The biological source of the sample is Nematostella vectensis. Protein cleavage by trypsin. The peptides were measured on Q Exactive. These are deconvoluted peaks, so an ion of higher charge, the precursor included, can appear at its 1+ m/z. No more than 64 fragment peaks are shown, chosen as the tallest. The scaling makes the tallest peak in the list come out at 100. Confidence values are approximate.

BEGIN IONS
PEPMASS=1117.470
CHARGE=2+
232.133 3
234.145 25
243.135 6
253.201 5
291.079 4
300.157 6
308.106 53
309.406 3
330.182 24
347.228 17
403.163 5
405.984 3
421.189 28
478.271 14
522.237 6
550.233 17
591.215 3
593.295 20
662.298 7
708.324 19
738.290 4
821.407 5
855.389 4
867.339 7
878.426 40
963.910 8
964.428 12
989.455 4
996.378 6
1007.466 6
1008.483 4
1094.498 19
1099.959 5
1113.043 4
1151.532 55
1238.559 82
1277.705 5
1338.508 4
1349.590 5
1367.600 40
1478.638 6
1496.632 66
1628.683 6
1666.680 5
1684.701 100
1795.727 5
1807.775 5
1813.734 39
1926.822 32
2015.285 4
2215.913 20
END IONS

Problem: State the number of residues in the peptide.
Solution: Number of residues: 20.

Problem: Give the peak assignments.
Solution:
  234.145 y2 +SK
  347.228 y3 +I
  478.271 y4 +M
  593.295 y5 +D
  708.324 y6 +D
  821.407 y7 +L
  878.426 y8 +G
  1007.466 y9 +E
  1094.498 y10 +S
  1151.532 y11 +G
  1238.559 y12 +S
  1367.600 y13 +E
  1496.632 y14 +E
  1684.701 y16 +GM
  1813.734 y17 +E
  1926.822 y18 +L
  963.910 y18^2
  308.106 b2 +FC[Carbamidomethyl]
  421.189 b3 +L
  550.233 b4 +E
  738.290 b6 +GM
  867.339 b7 +E
  996.378 b8 +E
  989.455 y9-H2O
  1349.590 y13-H2O
  1478.638 y14-H2O
  1666.680 y16-H2O
  1795.727 y17-H2O
  1338.508 b12-H2O
  522.237 a4
  243.135 internal LE
  300.157 internal LEG
  403.163 internal C[Carbamidomethyl]LE

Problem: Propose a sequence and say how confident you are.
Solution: FC[Carbamidomethyl]LEGMEESGSEGLDDMISK [0.99]